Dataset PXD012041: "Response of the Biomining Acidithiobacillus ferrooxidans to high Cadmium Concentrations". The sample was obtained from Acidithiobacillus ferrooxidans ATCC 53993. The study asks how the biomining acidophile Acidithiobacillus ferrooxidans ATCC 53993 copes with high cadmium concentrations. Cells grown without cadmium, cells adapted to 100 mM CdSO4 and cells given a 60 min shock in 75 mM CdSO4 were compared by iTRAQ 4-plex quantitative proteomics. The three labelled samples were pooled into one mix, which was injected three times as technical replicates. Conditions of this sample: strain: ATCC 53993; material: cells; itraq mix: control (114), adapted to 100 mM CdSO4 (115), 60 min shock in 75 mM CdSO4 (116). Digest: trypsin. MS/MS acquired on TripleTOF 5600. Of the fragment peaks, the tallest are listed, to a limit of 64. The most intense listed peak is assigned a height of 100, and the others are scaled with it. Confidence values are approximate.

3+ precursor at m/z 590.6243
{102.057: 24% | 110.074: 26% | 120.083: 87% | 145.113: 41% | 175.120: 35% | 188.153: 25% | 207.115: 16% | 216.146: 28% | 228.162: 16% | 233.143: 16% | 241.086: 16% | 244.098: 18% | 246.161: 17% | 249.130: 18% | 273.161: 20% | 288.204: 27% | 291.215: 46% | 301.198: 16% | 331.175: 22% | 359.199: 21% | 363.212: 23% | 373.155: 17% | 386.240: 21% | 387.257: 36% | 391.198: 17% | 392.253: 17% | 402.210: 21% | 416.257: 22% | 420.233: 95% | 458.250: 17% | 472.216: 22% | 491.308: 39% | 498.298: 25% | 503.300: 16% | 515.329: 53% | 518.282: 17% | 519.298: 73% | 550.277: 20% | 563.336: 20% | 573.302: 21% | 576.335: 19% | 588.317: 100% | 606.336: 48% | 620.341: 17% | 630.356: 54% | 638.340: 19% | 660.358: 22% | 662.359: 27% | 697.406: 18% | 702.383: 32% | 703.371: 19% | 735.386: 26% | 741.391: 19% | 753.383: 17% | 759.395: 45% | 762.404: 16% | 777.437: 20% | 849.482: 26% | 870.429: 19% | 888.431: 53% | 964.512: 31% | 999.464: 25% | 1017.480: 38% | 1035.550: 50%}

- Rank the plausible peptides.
  [iTRAQ4plex]-AFGVSFEEEDQVIR (prob. 99%)

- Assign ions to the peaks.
  m/z 175.120: y1
m/z 288.204: y2
m/z 515.329: y4
m/z 630.356: y5
m/z 759.395: y6
m/z 888.431: y7
m/z 1017.480: y8
m/z 216.146: b1
m/z 363.212: b2
m/z 420.233: b3
m/z 519.298: b4
m/z 606.336: b5
m/z 498.298: y4-NH3
m/z 741.391: y6-H2O
m/z 870.429: y7-H2O
m/z 999.464: y8-H2O
m/z 588.317: b5-H2O
m/z 735.386: b6-H2O
m/z 188.153: a1
m/z 491.308: a4
m/z 391.198: int FGVS
m/z 120.083: imm F